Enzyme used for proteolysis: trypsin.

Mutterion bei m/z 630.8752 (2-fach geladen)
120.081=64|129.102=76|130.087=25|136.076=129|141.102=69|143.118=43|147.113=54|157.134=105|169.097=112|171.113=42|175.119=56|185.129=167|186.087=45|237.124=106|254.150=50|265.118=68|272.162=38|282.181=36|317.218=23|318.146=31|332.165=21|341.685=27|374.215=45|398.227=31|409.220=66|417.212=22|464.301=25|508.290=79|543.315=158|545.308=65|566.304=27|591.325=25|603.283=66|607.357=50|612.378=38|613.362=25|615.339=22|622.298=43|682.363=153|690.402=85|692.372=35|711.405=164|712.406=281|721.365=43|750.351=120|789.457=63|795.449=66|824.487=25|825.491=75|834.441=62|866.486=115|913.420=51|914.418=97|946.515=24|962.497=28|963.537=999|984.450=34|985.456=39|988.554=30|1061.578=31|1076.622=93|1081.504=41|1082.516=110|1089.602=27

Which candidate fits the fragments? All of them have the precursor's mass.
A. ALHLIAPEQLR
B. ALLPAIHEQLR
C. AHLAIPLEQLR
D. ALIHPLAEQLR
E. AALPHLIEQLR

B. Totals of matched b and y ions: 4 for A, 10 for B, 2 for C, 5 for D and 2 for E.

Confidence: almost certain, 99%
Labelled peaks: {"y8": 963.537, "b2": 185.129, "y5": 682.363, "y7": 866.486, "a2": 157.134, "y9": 1076.622, "y6": 795.449, "y4": 545.308, "y1": 175.119, "internal LPA": 282.181, "y6^2": 398.227, "y5^2": 341.685, "y8-17": 946.515}